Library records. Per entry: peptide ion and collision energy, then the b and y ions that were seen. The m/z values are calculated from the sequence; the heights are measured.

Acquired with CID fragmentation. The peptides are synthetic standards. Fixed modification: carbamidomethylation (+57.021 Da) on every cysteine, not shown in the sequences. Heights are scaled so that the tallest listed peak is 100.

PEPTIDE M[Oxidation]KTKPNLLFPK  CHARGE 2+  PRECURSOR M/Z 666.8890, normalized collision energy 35
244.166 / 49 [y2]
276.138 / 26 [b2]
309.205 / 1 [y5(2+)]
366.226 / 1 [y6(2+)]
377.185 / 12 [b3]
391.234 / 24 [y3]
415.234 / 1 [b7(2+)]
471.776 / 3 [b8(2+)]
504.318 / 7 [y4]
505.280 / 11 [b4]
529.324 / 8 [y9(2+)]
545.310 / 9 [b9(2+)]
593.371 / 20 [y10(2+)]
593.836 / 20 [b10(2+)]
602.333 / 20 [b5]
617.402 / 10 [y5]
716.376 / 2 [b6]
731.445 / 4 [y6]
828.498 / 75 [y7]
829.460 / 36 [b7]
942.544 / 26 [b8]
956.593 / 29 [y8]
1057.641 / 53 [y9]
1089.613 / 100 [b9]
1185.735 / 4 [y10]
1186.665 / 3 [b10]

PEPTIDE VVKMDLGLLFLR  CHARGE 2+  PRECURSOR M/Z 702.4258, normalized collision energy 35
199.144 / 1 [b2]
288.203 / 4 [y2]
327.239 / 3 [b3]
372.210 / 2 [b7(2+)]
416.276 / 1 [y7(2+)]
435.271 / 10 [y3]
458.280 / 10 [b4]
473.790 / 1 [y8(2+)]
485.294 / 2 [b9(2+)]
539.310 / 5 [y9(2+)]
548.355 / 9 [y4]
558.828 / 7 [b10(2+)]
573.307 / 12 [b5]
603.357 / 100 [y10(2+)]
615.370 / 6 [b11(2+)]
652.892 / 11 [y11(2+)]
661.440 / 17 [y5]
686.391 / 18 [b6]
718.461 / 26 [y6]
743.412 / 4 [b7]
831.545 / 17 [y7]
856.496 / 5 [b8]
946.572 / 31 [y8]
969.580 / 7 [b9]
1077.613 / 37 [y9]
1116.649 / 4 [b10]
1205.708 / 9 [y10]
1229.733 / 5 [b11]

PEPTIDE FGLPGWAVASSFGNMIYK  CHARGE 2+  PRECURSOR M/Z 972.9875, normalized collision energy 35
310.176 / 2 [y2]
318.181 / 1 [b3]
415.234 / 1 [b4]
423.260 / 3 [y3]
472.255 / 2 [b5]
554.301 / 3 [y4]
559.271 / 1 [y10(2+)]
644.324 / 1 [y12(2+)]
658.335 / 7 [b6]
668.344 / 3 [y5]
725.365 / 7 [y6]
729.372 / 7 [b7]
737.363 / 2 [y13(2+)]
814.401 / 100 [y15(2+)]
828.440 / 10 [b8]
870.943 / 6 [y16(2+)]
872.433 / 12 [y7]
899.453 / 12 [y17(2+)]
899.477 / 12 [b9]
959.466 / 13 [y8]
986.509 / 3 [b10]
1046.498 / 19 [y9]
1073.542 / 13 [b11]
1117.535 / 28 [y10]
1216.603 / 17 [y11]
1220.610 / 2 [b12]
1277.631 / 2 [b13]
1287.640 / 20 [y12]
1391.674 / 2 [b14]
1473.719 / 3 [y13]
1522.715 / 2 [b15]
1530.741 / 2 [y14]
1627.794 / 3 [y15]
1635.799 / 4 [b16]
1798.862 / 2 [b17]

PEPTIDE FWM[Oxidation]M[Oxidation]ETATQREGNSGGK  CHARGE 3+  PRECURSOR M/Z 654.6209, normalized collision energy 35
204.134 / 1 [y2]
260.130 / 1 [y6(2+)]
261.156 / 1 [y3]
334.155 / 10 [b2]
348.188 / 1 [y4]
402.702 / 1 [y8(2+)]
462.231 / 1 [y5]
466.731 / 2 [y9(2+)]
481.190 / 4 [b3]
517.255 / 5 [y10(2+)]
519.252 / 2 [y6]
552.773 / 7 [y11(2+)]
603.297 / 9 [y12(2+)]
628.226 / 4 [b4]
648.295 / 4 [y7]
667.818 / 8 [y13(2+)]
722.305 / 2 [b11(2+)]
741.336 / 33 [y14(2+)]
750.816 / 6 [b12(2+)]
757.268 / 2 [b5]
804.396 / 3 [y8]
807.837 / 1 [b13(2+)]
814.854 / 100 [y15(2+)]
851.353 / 2 [b14(2+)]
858.316 / 2 [b6]
879.864 / 1 [b15(2+)]
907.893 / 5 [y16(2+)]
908.375 / 5 [b16(2+)]
929.353 / 1 [b7]
932.454 / 1 [y9]
1030.401 / 1 [b8]
1033.502 / 1 [y10]
1104.539 / 1 [y11]
1158.459 / 1 [b9]
1205.587 / 1 [y12]
1314.561 / 1 [b10]
1334.630 / 1 [y13]
1443.603 / 1 [b11]
1481.665 / 1 [y14]

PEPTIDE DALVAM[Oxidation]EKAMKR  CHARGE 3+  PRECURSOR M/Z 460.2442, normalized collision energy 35
152.111 / 1 [y2(2+)]
175.119 / 4 [y1]
187.071 / 11 [b2]
253.149 / 1 [y4(2+)]
300.155 / 17 [b3]
303.214 / 1 [y2]
317.197 / 1 [y5(2+)]
399.224 / 7 [b4]
434.254 / 4 [y3]
455.236 / 1 [y7(2+)]
470.261 / 1 [b5]
473.239 / 1 [b9(2+)]
490.754 / 54 [y8(2+)]
505.292 / 1 [y4]
540.289 / 100 [y9(2+)]
596.831 / 45 [y10(2+)]
602.807 / 1 [b11(2+)]
617.296 / 1 [b6]
632.349 / 2 [y11(2+)]
633.386 / 1 [y5]
746.339 / 1 [b7]
762.429 / 1 [y6]
909.464 / 1 [y7]

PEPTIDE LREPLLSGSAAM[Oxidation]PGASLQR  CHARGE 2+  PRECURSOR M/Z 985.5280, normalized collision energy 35
303.178 / 1 [y2]
399.235 / 50 [b3]
416.262 / 12 [y3]
477.274 / 4 [b9(2+)]
496.288 / 4 [b4]
503.294 / 14 [y4]
509.261 / 7 [y10(2+)]
548.311 / 4 [b11(2+)]
574.331 / 7 [y5]
581.288 / 8 [y12(2+)]
609.372 / 12 [b5]
621.829 / 4 [b12(2+)]
624.804 / 6 [y13(2+)]
631.352 / 9 [y6]
670.356 / 11 [b13(2+)]
681.346 / 5 [y14(2+)]
722.456 / 41 [b6]
728.405 / 100 [y7]
734.385 / 9 [b15(2+)]
786.414 / 18 [y16(2+)]
809.488 / 21 [b7]
834.443 / 3 [b17(2+)]
850.935 / 3 [y17(2+)]
866.509 / 19 [b8]
875.440 / 11 [y8]
898.472 / 9 [b18(2+)]
946.477 / 29 [y9]
1017.515 / 9 [y10]
1024.579 / 22 [b10]
1095.616 / 27 [b11]
1104.547 / 12 [y11]
1161.568 / 29 [y12]
1242.651 / 62 [b12]
1248.600 / 28 [y13]
1339.704 / 2 [b13]
1361.684 / 12 [y14]
1396.725 / 4 [b14]
1474.768 / 1 [y15]
1554.794 / 5 [b16]
1571.821 / 45 [y16]
1667.879 / 4 [b17]
1700.864 / 11 [y17]
1795.937 / 22 [b18]